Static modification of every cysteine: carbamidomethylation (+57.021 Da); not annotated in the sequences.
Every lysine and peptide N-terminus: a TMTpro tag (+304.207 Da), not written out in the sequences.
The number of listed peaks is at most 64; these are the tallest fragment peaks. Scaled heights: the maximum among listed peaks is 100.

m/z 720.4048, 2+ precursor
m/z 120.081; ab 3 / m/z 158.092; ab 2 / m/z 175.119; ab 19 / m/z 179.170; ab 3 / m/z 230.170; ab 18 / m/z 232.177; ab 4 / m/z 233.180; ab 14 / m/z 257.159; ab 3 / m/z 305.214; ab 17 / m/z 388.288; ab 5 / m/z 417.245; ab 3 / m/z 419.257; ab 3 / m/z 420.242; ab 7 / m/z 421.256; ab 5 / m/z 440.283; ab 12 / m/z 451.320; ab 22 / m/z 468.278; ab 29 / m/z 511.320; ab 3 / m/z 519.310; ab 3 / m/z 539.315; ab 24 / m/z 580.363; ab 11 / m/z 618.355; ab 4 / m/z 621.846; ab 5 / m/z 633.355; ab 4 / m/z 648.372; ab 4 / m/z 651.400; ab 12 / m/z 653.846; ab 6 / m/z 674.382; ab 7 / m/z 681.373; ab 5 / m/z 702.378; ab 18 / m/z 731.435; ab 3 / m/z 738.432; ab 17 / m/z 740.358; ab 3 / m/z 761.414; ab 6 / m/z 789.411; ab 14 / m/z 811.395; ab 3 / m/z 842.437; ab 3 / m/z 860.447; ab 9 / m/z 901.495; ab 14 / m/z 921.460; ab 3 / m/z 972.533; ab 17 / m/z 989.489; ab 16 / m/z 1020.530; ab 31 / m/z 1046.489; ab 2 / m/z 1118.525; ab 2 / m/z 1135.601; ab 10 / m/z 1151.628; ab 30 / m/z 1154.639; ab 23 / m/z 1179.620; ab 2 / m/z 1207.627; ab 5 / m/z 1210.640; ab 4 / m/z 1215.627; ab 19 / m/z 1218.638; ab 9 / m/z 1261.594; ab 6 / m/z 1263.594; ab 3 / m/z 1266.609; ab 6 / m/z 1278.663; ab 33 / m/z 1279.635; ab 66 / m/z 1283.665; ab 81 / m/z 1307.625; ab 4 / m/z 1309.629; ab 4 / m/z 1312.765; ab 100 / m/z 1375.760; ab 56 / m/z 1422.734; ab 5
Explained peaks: b1 468.278, b2 539.315, y1 451.320, b3 702.378, y4 738.432, cleaved tag 305.214, y6 972.533, b6 989.489, b4 789.411, y5 901.495, y3 651.400, a1 440.283, y2 580.363, b5 860.447, a3 674.382, a4 761.414, b5-18 842.437, a2 511.320
Proposed peptide: YAYSAEK - 99%
Modified residues: only the fixed ones; Chemical formula: C54[13C]14H104N10[15N]4O19; Theoretical neutral mass: 1438.7953 Da; Error: -0.2 ppm; Backbone bonds with an ion: 6 of 6; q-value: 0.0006; Precursor neutral mass: 1438.795 Da; Order not fixed by the main ion series: none

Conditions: The sample is from Python bivittatus. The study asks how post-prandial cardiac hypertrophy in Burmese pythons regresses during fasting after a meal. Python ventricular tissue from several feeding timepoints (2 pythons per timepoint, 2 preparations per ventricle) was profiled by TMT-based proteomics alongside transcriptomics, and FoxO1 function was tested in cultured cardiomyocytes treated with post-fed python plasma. Sample details: material: heart ventricle tissue; mixed: pooled feeding timepoints (TMT multiplex). Digestion was done with trypsin. What were the spectra measured on? Q Exactive HF-X. Note that fragments of known charge are reported as if singly charged.